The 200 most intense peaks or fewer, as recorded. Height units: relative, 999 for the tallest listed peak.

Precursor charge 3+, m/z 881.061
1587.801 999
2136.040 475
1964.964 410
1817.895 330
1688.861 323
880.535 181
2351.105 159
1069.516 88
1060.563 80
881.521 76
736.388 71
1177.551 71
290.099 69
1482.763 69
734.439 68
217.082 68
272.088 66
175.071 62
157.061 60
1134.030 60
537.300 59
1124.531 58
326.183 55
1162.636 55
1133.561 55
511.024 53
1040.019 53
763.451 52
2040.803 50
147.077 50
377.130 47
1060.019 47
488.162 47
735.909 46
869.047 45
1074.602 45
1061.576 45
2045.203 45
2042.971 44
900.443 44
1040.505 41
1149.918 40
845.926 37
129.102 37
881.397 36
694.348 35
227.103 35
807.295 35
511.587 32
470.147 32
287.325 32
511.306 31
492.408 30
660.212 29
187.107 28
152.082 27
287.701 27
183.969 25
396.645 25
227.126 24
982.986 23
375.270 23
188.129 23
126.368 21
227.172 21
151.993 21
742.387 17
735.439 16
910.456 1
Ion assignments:
694.348  y6
1587.801  y14
1688.861  y15
1817.895  y16
1964.964  y17
982.986  y17 2+
1040.019  y18 2+
2136.040  y19
175.071  b2
290.099  b3
377.130  b4
217.082  y2-H2O
900.443  y16-H2O 2+
1060.019  y19-NH3 2+
1124.531  y20-NH3 2+
157.061  b2-H2O
272.088  b3-H2O
488.162  b5-H2O
660.212  b7-NH3
147.077  a2
227.103  int PE
Assignment: SSDSEGNFETPEAETPIRSPFKES
How sure: 90%
Modifications: none; Monoisotopic mass: 2640.1827 Da; Explained intensity: 60%; From protein: Transforming acidic coiled-coil-containing protein 1 (TACC1, O75410); Location: 54-77; Order not shown by the fragments: P11-R18, S19-S24

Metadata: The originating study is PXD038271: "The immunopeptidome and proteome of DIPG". Source species: Homo sapiens. Peptides analyzed as is, no protease digest.